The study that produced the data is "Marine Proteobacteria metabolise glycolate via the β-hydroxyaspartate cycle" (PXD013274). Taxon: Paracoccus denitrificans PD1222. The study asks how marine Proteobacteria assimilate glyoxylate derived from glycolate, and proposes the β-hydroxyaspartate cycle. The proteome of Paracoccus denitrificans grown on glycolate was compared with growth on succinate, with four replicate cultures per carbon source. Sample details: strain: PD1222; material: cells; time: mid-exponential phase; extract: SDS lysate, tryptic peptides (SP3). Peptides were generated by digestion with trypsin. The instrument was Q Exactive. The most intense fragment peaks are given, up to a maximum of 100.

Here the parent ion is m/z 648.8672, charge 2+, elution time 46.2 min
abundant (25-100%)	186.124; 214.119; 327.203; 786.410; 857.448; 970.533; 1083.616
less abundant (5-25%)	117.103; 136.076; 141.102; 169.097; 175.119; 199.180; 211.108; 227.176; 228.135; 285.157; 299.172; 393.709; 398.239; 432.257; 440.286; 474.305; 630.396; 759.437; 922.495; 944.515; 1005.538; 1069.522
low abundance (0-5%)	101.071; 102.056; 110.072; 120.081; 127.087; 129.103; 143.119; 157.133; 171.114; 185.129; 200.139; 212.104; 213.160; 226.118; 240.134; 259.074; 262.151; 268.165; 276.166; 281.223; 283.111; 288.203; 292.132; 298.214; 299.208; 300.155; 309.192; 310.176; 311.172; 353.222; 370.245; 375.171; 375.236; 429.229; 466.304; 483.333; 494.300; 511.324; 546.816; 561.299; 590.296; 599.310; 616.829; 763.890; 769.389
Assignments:
101.07 → immonium Q
102.06 → immonium E
141.10 → int(AP-CO)
157.13 → int(LA-CO)
169.10 → int(AP)
175.12 → y(1)
185.13 → int(LA)
186.12 → a(2)
199.18 → int(IL-CO)
213.16 → int(VI)
214.12 → b(2)
226.12 → int(PQ)
227.18 → int(IL)
276.17 → y(2)
298.21 → int(ILA)
299.21 → a(3)
309.19 → b(3)-H2O
310.18 → b(3)-NH3
327.20 → b(3)
375.24 → y(3)
393.71 → y(7)++
429.23 → y(8)++
432.26 → y(4)
440.29 → b(4)
483.33 → a(5)
494.30 → b(5)-NH3
511.32 → b(5)
561.30 → y(5)
769.39 → y(7)-NH3
786.41 → y(7)
857.45 → y(8)
922.50 → b(9)
970.53 → y(9)
1083.62 → y(10)
Peptide call: NVILAPQEGVTR
Confidence in the match: near certain
Molecular formula: C56H97N17O18
Matched intensity: 79%
Bonds covered: 9 of 11
Protein match: Efflux transporter, RND family, MFP subunit (Pden_1780, A1B2Y3)
Protein positions: 301-312
Taxon: Paracoccus denitrificans
Order taken from the database: N1-V2, P6-Q7
Further peaks fit a co-eluting peptide: VQM(+15.99)YEGVVISR (2+, m/z 648.83): b(2) 228.14, y(2) 262.15, b(3) 375.17, y(4) 474.31, y(6) 630.40, y(7) 759.44